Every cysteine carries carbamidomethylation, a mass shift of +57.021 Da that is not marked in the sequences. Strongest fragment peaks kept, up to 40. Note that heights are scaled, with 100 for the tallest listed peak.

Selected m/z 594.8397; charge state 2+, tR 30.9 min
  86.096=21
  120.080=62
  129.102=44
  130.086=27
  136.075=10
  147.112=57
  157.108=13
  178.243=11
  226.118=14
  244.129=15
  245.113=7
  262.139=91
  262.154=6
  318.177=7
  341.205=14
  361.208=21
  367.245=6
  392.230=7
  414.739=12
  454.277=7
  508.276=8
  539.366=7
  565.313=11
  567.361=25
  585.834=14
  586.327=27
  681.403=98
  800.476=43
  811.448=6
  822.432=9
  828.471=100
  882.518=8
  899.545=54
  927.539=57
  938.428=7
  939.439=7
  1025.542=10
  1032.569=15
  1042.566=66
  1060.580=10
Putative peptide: RPISINFVDK
Confidence: 99%
Competing matches: none found
Modifications: none | Chemical formula: C54H89N15O15 | Calculated mass: 1187.6663 Da | Mass error: -1.2 ppm | Intensity explained: 89% | Backbone bonds with an ion: 8 of 9 | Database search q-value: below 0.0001 | Precursor neutral mass: 1187.665 Da
Assignments: immonium L/I (86.10), immonium F (120.08), y1-H2O (129.10), y1-NH3 (130.09), y1 (147.11), y2-H2O (244.13), y2-NH3 (245.11), y2 (262.14), b6^2+ (341.21), y3 (361.21), b3 (367.25), b7^2+ (414.74), b4 (454.28), y4 (508.28), a5 (539.37), b5 (567.36), precursor-H2O^2+ (585.83), precursor-NH3^2+ (586.33), b6 (681.40), a7 (800.48), b7-NH3 (811.45), y7 (822.43), b7 (828.47), a8 (899.55), b8 (927.54), b9-NH3 (1025.54), y9 (1032.57), b9 (1042.57)

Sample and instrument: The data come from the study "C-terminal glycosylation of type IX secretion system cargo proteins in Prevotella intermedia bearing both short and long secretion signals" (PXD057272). Sample origin: Prevotella intermedia ATCC 25611 = DSM 20706. Recorded for this sample: strain: ATCC 25611; medium: brain-heart infusion and tryptic soy broth with hemin, vitamin K and cysteine; time: 24 h growth. The protease used was trypsin. The instrument in this experiment was Orbitrap Fusion Lumos.